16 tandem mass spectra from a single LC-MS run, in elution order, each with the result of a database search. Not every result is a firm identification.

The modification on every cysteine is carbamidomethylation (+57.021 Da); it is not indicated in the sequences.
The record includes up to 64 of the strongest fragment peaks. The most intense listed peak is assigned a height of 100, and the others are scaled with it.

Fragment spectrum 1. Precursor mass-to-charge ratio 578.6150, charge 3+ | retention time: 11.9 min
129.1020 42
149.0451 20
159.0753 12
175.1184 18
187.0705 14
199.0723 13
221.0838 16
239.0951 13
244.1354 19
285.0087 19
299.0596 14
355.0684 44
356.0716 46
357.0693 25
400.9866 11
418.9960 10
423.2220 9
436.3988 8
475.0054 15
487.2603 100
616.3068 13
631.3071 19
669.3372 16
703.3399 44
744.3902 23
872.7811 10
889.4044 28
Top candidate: KVDNSSLTGESEPQSR [fairly confident]
PTMs: none; Matched intensity: 48%
Marked peaks: 159.08 (internal TG), 175.12 (y1), 187.07 (internal GE), 244.14 (y4 2+), 423.22 (b8 2+), 487.26 (y4), 616.31 (y5), 631.31 (b6), 703.34 (y6), 744.39 (b7), 889.40 (y8)

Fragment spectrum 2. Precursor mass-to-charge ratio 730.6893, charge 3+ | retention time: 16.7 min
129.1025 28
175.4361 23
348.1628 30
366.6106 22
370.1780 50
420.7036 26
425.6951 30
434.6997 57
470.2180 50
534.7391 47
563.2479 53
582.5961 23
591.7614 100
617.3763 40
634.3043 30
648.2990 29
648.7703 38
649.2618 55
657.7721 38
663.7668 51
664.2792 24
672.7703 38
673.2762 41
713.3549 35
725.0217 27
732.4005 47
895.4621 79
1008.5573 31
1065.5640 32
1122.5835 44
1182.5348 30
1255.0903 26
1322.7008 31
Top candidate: none found

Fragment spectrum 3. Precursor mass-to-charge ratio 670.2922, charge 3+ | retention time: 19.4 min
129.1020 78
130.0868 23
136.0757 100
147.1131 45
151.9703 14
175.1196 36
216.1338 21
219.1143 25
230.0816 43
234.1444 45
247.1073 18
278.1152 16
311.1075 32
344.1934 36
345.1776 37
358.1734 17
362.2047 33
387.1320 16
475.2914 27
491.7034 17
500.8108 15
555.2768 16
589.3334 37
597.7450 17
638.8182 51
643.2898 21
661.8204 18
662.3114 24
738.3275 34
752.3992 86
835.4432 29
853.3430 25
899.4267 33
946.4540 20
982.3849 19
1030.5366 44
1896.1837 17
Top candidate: M[Dioxidation]SMKEVDEQM[Oxidation]YNIQSK [tentative] or MSM[Dioxidation]KEVDEQM[Oxidation]YNIQSK [tentative]
The fragments leave the site open.
Marked peaks (best match): 129.10 (y1-H2O), 130.09 (y1-NH3), 136.08 (immonium Y), 147.11 (y1), 216.13 (y2-H2O), 234.14 (y2), 278.12 (internal YN), 311.11 (internal M[Oxidation]Y), 344.19 (y3-H2O), 345.18 (y3-NH3), 362.20 (y3), 475.29 (y4), 491.70 (b8 2+), 589.33 (y5), 738.33 (b6), 752.40 (y6), 853.34 (b7), 899.43 (y7), 982.38 (b8)

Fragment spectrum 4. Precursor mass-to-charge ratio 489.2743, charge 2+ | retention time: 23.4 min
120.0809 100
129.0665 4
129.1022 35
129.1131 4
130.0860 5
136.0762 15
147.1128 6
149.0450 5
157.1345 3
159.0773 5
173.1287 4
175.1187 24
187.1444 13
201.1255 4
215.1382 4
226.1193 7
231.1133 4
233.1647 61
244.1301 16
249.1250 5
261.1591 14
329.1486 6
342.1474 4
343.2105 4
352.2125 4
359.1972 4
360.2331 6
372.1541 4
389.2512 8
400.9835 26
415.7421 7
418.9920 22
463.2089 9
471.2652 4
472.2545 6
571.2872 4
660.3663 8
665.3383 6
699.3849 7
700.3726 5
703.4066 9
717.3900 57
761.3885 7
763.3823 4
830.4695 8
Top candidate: FLGGVDKNK [confident]
PTMs: none; Matched intensity: 61%
Marked peaks: 120.08 (immonium F), 129.10 (y1-H2O), 130.09 (y1-NH3), 147.11 (y1), 233.16 (a2), 244.13 (y2-NH3), 261.16 (b2), 359.20 (b7 2+), 389.25 (y3), 415.74 (y8 2+), 571.29 (b6-H2O), 660.37 (y6), 699.38 (b7-H2O), 700.37 (b7-NH3), 717.39 (b7), 830.47 (y8)

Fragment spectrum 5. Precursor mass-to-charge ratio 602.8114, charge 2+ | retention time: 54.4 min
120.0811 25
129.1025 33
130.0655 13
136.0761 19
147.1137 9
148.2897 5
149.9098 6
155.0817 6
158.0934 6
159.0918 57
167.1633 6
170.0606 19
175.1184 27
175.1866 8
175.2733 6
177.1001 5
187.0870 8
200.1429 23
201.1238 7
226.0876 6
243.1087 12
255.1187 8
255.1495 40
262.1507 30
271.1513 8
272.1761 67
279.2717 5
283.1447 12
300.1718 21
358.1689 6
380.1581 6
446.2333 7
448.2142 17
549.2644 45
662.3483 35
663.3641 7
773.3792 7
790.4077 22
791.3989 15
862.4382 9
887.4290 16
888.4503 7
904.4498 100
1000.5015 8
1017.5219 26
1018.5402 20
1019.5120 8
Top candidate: WLNQLTGESR at M+1 [confident]
PTMs: none; Matched intensity: 58%
Marked peaks: 158.09 (y1-NH3), 159.09 (immonium W), 175.12 (y1), 243.11 (internal NQ), 262.15 (y2), 272.18 (a2), 300.17 (b2), 448.21 (y4), 549.26 (y5), 662.35 (y6), 773.38 (y7-NH3), 790.41 (y7), 887.43 (y8-NH3), 904.45 (y8), 1000.50 (y9-NH3), 1017.52 (y9)

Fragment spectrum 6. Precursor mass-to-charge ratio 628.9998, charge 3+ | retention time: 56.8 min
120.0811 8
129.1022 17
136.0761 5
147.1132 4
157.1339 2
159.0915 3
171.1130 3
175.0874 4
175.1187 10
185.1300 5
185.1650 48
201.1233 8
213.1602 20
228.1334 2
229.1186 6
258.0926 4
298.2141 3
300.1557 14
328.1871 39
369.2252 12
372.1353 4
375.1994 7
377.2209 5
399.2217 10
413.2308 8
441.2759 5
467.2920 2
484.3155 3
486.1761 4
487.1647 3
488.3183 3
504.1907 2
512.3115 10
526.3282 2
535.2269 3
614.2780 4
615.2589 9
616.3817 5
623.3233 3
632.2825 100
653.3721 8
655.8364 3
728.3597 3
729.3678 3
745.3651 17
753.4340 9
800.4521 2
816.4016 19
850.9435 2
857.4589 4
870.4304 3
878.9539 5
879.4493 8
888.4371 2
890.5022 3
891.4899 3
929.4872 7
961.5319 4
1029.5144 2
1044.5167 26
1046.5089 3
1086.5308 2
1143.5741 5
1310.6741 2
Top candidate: KGELFFW[Oxidation]AHHQLTVR [tentative]
Marked peaks: 120.08 (immonium F), 159.09 (immonium W), 175.12 (y1), 377.22 (y6 2+), 488.32 (y4), 616.38 (y5), 623.32 (precursor-NH3 3+), 655.84 (y10 2+), 729.37 (y11 2+), 753.43 (y6), 870.43 (y14-NH3 2+), 878.95 (y14 2+), 879.45 (y14 2+ isotope), 890.50 (y7), 961.53 (y8), 1310.67 (y10)

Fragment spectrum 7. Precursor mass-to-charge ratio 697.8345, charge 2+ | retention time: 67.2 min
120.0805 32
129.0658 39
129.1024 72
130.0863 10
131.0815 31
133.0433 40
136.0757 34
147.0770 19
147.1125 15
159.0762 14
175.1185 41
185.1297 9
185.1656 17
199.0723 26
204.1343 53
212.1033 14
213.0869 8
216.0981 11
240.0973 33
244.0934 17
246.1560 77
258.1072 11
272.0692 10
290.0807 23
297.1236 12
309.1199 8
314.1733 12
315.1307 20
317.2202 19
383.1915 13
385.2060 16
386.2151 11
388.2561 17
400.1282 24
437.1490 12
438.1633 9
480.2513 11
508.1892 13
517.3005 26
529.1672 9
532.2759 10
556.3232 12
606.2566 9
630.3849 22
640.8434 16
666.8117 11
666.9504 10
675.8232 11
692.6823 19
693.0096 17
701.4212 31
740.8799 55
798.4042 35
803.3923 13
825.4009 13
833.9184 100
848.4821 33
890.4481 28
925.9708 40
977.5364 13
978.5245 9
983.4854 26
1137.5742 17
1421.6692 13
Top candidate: EQCEFAVE[Methyl]AIGK [tentative]
Marked peaks: 120.08 (immonium F), 129.10 (y1-H2O), 130.09 (y1-NH3), 133.04 (immonium C(cam)), 147.11 (y1), 204.13 (y2), 240.10 (b2-H2O), 258.11 (b2), 314.17 (internal AVE[Methyl]), 317.22 (y3), 385.21 (internal AVE[Methyl]A), 388.26 (y4), 400.13 (b3-H2O), 437.15 (internal CEF), 508.19 (internal CEFA), 529.17 (b4-H2O), 630.38 (y6), 701.42 (y7), 848.48 (y8), 977.54 (y9), 1137.57 (y10)

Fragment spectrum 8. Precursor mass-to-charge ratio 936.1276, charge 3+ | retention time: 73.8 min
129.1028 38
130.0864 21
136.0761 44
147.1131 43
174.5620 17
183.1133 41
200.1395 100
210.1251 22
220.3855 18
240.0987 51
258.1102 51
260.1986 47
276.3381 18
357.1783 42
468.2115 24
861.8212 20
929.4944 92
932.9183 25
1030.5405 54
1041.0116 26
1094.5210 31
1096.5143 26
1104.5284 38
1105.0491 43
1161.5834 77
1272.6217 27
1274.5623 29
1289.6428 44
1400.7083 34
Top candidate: QVEQLEGQAEYLQQMTPEKADEIK at M+1 [fairly confident]
PTMs: none; Matched intensity: 74%
Marked peaks: 129.10 (y1-H2O), 130.09 (y1-NH3), 136.08 (immonium Y), 147.11 (y1), 200.14 (a2), 210.13 (b2-H2O), 240.10 (internal EQ-H2O), 258.11 (internal EQ), 260.20 (y2), 357.18 (b3), 468.21 (b4-NH3), 929.49 (y8), 1030.54 (y9), 1094.52 (b10-H2O), 1104.53 (y19 2+), 1161.58 (y10), 1272.62 (y11-NH3), 1289.64 (y11)

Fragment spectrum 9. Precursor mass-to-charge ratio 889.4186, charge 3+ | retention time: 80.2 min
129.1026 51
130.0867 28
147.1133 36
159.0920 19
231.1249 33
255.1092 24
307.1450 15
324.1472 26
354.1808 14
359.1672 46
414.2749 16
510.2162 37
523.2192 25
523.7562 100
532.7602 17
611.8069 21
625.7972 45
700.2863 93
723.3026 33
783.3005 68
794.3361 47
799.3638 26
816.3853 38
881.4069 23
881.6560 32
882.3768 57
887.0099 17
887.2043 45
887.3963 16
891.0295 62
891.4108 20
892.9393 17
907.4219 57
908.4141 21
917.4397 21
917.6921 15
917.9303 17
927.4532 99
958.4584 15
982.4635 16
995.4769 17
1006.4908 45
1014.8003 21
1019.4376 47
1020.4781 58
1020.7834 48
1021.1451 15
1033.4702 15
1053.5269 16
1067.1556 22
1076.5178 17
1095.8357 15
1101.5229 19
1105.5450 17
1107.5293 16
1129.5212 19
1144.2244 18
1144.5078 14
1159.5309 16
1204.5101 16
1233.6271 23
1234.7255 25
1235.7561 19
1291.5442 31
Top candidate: unknown

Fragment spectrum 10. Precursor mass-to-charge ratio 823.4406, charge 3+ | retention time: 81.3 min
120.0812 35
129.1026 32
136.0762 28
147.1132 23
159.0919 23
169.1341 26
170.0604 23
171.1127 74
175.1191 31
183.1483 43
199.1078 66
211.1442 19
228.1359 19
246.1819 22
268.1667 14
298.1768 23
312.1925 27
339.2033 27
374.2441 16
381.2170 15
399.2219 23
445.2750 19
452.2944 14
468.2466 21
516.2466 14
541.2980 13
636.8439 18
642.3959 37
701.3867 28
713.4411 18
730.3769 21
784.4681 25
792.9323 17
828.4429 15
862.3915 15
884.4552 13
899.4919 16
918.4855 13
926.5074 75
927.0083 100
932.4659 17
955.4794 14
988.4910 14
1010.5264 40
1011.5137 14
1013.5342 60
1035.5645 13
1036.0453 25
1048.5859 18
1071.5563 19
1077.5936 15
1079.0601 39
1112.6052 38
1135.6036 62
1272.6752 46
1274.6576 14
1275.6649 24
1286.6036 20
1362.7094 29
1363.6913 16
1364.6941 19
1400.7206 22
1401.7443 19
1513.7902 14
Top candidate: VPLSSMPVAAIQHSSFLQQAQVK at M+2 [fairly confident]
PTMs: none; Matched intensity: 44%
Marked peaks: 120.08 (immonium F), 129.10 (y1-H2O), 147.11 (y1), 169.13 (a2), 246.18 (y2), 268.17 (internal PVA), 298.18 (internal PLS), 339.20 (internal PVAA), 374.24 (y3), 399.22 (y7-NH3 2+), 445.28 (y4), 516.25 (internal PLSSM), 636.84 (y11 2+), 701.39 (y6), 792.93 (y14 2+), 828.44 (y15 2+), 926.51 (y17 2+), 927.01 (y17 2+ isotope), 1011.51 (b19 2+), 1048.59 (y9), 1079.06 (y20 2+), 1135.60 (y10), 1272.68 (y11), 1400.72 (y12), 1401.74 (b14-NH3), 1513.79 (y13)

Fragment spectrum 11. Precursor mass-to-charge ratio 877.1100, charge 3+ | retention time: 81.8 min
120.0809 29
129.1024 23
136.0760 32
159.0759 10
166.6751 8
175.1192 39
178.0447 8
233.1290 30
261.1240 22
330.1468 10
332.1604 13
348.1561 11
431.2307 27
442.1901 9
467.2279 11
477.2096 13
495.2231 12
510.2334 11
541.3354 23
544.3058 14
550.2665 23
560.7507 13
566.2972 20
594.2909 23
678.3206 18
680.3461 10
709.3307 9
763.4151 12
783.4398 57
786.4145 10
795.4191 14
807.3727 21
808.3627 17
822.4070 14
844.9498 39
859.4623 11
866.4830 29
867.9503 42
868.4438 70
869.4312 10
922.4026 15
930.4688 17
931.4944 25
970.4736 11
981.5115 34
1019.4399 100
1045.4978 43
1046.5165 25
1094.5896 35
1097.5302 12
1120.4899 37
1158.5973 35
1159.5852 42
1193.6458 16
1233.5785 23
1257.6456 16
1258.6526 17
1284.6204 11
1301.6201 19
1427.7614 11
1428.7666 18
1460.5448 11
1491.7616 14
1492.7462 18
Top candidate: ADIARLADDNLNLLTPDEGAPYDR at M+1 [leaning] or ADIARLADDNLN[Deamidated]LLTPDEGAPYDR [doubtful]
Either deamidation, or the instrument picked a heavier isotope.
Marked peaks (best match): 136.08 (immonium Y), 159.08 (a2), 175.12 (y1), 332.16 (internal APY), 510.23 (y9 2+), 550.27 (y4), 560.75 (y10 2+), 678.32 (y6), 807.37 (y7), 844.95 (b16-H2O 2+), 922.40 (y8), 1019.44 (y9), 1120.49 (y10), 1233.58 (y11), 1491.76 (b14-NH3)

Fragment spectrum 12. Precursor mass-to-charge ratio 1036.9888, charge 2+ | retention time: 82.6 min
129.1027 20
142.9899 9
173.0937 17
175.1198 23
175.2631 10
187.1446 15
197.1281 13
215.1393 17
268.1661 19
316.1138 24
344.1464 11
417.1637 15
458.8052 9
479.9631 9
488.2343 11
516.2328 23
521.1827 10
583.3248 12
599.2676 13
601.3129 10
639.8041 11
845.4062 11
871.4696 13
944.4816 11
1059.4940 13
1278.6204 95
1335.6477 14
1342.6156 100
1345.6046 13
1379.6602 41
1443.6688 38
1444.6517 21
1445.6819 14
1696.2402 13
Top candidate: ITAEDVTPADDAQYM[Oxidation]FLR at M+1 [fairly confident]
PTMs: oxidation on M15; Matched intensity: 62%
Marked peaks: 175.12 (y1), 187.14 (a2), 197.13 (b2-H2O), 215.14 (b2), 268.17 (b3-H2O), 316.11 (internal AED), 344.15 (internal EDV), 417.16 (internal TAED), 944.48 (y7), 1059.49 (y8), 1278.62 (y11-CH4SO), 1342.62 (y11), 1379.66 (y12-CH4SO), 1443.67 (y12)

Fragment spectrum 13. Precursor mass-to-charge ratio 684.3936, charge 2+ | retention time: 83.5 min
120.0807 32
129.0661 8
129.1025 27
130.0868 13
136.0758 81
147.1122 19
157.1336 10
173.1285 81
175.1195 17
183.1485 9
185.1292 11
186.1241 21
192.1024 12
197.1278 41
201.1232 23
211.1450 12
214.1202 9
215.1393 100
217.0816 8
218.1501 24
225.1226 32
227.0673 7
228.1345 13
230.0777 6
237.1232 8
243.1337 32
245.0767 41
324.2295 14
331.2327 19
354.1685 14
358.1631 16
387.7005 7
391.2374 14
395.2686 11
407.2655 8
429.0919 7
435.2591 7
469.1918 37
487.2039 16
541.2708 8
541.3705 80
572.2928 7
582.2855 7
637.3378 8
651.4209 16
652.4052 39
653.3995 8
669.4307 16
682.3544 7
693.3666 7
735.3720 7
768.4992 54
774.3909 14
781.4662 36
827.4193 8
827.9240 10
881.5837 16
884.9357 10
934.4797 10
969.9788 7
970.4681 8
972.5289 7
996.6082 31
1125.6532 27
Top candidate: not identified

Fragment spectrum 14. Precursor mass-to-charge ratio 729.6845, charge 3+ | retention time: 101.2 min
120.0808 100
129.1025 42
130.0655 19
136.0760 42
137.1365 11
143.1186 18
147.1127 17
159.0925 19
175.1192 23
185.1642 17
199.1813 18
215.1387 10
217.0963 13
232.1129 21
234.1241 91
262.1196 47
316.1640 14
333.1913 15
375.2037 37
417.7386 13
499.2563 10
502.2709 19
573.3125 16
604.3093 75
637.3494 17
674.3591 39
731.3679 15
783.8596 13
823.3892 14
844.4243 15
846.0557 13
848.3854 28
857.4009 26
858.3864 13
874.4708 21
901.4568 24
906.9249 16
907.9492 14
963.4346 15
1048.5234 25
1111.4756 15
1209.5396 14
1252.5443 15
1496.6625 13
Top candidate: unknown

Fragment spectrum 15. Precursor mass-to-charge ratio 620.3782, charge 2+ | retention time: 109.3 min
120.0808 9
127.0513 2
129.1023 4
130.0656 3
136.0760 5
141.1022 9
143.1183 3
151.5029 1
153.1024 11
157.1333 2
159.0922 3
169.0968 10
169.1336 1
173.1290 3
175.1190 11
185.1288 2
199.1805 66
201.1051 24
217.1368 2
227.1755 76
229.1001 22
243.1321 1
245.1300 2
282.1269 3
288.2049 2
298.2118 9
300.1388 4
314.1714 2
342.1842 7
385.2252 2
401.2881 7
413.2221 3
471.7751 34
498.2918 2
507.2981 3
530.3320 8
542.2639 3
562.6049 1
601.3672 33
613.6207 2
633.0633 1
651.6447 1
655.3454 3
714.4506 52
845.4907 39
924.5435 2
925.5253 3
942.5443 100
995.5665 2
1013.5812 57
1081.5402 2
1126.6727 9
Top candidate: ILAPMLAE[Methyl]VIR [tentative]
Marked peaks: 141.10 (internal AP-CO), 157.13 (internal LA-CO), 169.10 (internal AP), 175.12 (y1), 185.13 (internal LA), 199.18 (a2), 201.11 (internal PM-CO), 217.14 (internal ML-CO), 227.18 (b2), 229.10 (internal PM), 243.13 (internal E[Methyl]V), 245.13 (internal ML), 288.20 (y2), 298.21 (b3), 300.14 (internal APM), 314.17 (internal AE[Methyl]V), 342.18 (internal PML), 413.22 (internal LAPM), 471.78 (y8 2+), 498.29 (y9-H2O 2+), 507.30 (y9 2+), 530.33 (y4), 601.37 (y5), 655.35 (internal PMLAE[Methyl]V), 714.45 (y6), 845.49 (y7), 925.53 (y8-NH3), 942.54 (y8), 995.57 (y9-H2O), 1013.58 (y9), 1126.67 (y10)

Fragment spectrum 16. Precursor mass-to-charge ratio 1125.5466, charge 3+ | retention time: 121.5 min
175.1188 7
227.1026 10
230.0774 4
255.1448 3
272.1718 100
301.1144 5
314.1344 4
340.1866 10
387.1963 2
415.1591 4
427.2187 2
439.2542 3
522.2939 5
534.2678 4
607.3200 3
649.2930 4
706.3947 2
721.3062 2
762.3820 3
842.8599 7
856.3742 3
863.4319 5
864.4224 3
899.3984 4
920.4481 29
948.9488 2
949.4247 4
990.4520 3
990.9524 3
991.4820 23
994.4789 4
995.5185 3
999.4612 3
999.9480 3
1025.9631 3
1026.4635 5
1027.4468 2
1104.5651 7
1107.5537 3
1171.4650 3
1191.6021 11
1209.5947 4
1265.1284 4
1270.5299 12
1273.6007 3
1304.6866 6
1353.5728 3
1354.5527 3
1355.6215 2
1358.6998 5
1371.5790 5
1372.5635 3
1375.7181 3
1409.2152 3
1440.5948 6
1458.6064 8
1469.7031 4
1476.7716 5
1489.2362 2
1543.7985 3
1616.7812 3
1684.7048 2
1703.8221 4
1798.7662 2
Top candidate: NDANPNTHCFVTSPEIVTALSLAGTLDFDPR at M+2 [confident]
PTMs: only the fixed ones; Matched intensity: 81%
Marked peaks: 175.12 (y1), 227.10 (internal PE), 230.08 (b2), 255.14 (y2-NH3), 272.17 (y2), 301.11 (b3), 314.13 (internal SPE), 340.19 (internal PEI), 387.20 (y3), 415.16 (b4), 427.22 (internal SPEI), 439.25 (internal PEIV), 534.27 (y4), 649.29 (y5), 762.38 (y6), 842.86 (b15 2+), 863.43 (y7), 899.40 (b16 2+), 920.45 (y8), 990.45 (b18-H2O 2+), 990.95 (b18-NH3 2+), 991.48 (y9), 999.46 (b18 2+), 1025.96 (b19-H2O 2+), 1026.46 (b19-NH3 2+), 1104.57 (y10), 1171.47 (b10), 1191.60 (y11), 1270.53 (b11), 1304.69 (y12), 1353.57 (b12-H2O), 1354.55 (b12-NH3), 1358.70 (y13-NH3), 1371.58 (b12), 1375.72 (y13), 1440.59 (b13-H2O), 1458.61 (b13), 1476.77 (y14), 1684.70 (b15)

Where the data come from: The proteins were cleaved with trypsin. Tandem mass spectra were obtained on Q Exactive HF.